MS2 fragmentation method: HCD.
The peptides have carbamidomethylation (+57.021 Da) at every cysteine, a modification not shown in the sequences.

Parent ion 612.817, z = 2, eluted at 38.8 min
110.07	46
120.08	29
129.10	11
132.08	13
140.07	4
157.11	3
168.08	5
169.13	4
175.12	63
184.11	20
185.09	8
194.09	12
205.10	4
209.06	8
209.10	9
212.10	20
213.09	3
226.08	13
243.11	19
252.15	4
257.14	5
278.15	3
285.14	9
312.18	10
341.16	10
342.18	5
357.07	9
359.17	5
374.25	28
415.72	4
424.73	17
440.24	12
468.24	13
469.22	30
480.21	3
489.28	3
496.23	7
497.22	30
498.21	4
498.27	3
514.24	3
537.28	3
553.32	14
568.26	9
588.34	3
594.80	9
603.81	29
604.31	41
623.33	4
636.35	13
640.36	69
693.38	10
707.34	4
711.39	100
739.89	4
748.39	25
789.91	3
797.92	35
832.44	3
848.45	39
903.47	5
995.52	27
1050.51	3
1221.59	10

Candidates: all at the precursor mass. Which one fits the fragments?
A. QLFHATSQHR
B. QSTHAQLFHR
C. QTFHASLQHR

C
b and y ions that find a matching peak: 4 for A, 3 for B and 11 for C.

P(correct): 0.99
Peak annotations: immonium H = 110.07, immonium F = 120.08, y1-H2O = 157.11, y1 = 175.12, int. HA = 209.10, b2-H2O = 212.10, b2-NH3 = 213.09, int. FH-CO = 257.14, int. FH = 285.14, y2 = 312.18, b3-H2O = 359.17, y7-H2O++ = 415.72, y7++ = 424.73, y3 = 440.24, b4-H2O = 496.23, b4-NH3 = 497.22, b4 = 514.24, y4 = 553.32, b5-NH3 = 568.26, p-H2O++ = 603.81, p-NH3++ = 604.31, y5-NH3 = 623.33, y5 = 640.36, y6-H2O = 693.38, y6 = 711.39, y7 = 848.45, y8 = 995.52, b9 = 1050.51